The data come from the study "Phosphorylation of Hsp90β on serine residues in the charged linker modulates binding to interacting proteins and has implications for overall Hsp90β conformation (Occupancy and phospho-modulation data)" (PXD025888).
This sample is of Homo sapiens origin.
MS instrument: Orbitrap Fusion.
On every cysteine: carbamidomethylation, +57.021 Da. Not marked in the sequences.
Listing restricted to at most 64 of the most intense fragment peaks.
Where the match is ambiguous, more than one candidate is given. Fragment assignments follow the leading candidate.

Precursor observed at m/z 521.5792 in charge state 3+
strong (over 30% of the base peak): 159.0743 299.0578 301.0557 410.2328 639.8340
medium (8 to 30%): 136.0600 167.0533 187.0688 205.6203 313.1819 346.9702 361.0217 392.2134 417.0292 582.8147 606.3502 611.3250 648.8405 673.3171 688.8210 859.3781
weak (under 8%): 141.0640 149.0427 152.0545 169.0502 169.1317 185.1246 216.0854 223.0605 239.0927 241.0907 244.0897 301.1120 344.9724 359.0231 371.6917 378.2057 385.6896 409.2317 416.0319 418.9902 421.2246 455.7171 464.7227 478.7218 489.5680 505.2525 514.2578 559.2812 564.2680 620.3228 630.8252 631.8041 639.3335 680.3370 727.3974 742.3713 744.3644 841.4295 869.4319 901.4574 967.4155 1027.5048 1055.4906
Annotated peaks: y1 +R(+10.01) 185.1246, y3 +AG 313.1819, y4 +P 410.2328, y4²⁺ 205.6203, y6 +PV 606.3502, y11²⁺ 631.8041, y13²⁺ +GG 688.8210, b2 +DA 187.0688, b3 +G 244.0897, b4 +G 301.1120, b6 +PR(+10.01) 564.2680, y9-H3PO4 901.4574, y11-H3PO4²⁺ 582.8147, y12-H3PO4²⁺ 611.3250, y13-H3PO4²⁺ 639.8340, b9-H3PO4 859.3781, b10-H3PO4²⁺ 478.7218, b11-H3PO4 1055.4906, a2 159.0743, internal-GGPR(+10.01) 378.2057
Candidates, best first:
  DAGGPR(+10.01)PES(+79.97)PVPAGR(+10.01) (99%)
Mods: a heavy SILAC label on R6, phosphorylation on S9 and a heavy SILAC label on R15 | Chemical formula: C49[13C]12H100N13[15N]8O24P | Monoisotopic mass: 1561.7153 Da | Bonds covered: 8 of 14 | Protein: Phosphatidylserine synthase 2 (PTDSS2, Q9BVG9) | Position in protein: 8-22 | Species: Homo sapiens | Stretches of unproven order: D1-A2, P5-R6, P7-S9, P10-V11, A13-G14